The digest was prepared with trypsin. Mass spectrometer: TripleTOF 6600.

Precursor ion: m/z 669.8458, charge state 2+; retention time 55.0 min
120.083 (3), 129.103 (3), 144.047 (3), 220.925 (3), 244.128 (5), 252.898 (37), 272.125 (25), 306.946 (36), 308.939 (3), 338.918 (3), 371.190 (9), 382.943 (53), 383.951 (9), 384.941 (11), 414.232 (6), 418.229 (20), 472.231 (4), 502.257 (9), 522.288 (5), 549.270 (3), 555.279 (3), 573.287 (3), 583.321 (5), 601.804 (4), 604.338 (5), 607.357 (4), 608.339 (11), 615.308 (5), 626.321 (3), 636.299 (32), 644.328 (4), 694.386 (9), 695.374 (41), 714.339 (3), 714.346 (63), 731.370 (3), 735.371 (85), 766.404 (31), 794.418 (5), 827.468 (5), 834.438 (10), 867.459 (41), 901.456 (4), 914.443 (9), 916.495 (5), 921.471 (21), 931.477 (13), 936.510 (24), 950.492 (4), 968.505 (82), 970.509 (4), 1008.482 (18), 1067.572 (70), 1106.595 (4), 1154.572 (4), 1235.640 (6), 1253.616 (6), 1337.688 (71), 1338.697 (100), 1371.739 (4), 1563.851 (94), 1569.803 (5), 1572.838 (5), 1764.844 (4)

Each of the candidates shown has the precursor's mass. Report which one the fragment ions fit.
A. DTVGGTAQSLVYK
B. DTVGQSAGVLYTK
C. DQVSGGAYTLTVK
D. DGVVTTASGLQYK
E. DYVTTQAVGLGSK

Candidate D: DGVVTTASGLQYK. Counting the matched b and y ions gives 0 for A, 0 for B, 0 for C, 13 for D and 0 for E.

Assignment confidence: high
Fragment annotation: 1338.697 precursor+ | 968.505 y9+ | 1067.572 y10+ | 867.459 y8+ | 695.374 y6+ | 766.404 y7+ | 272.125 b3+ | 608.339 y5+ | 371.190 b4+ | 244.128 a3+ | 644.328 b7+ | 901.456 b10+ | 950.492 y9-H2O+ | 472.231 b5+ | 731.370 b8+ | 129.103 y1-H2O+ | 626.321 b7-H2O+ | 573.287 b6+ | 555.279 b6-H2O+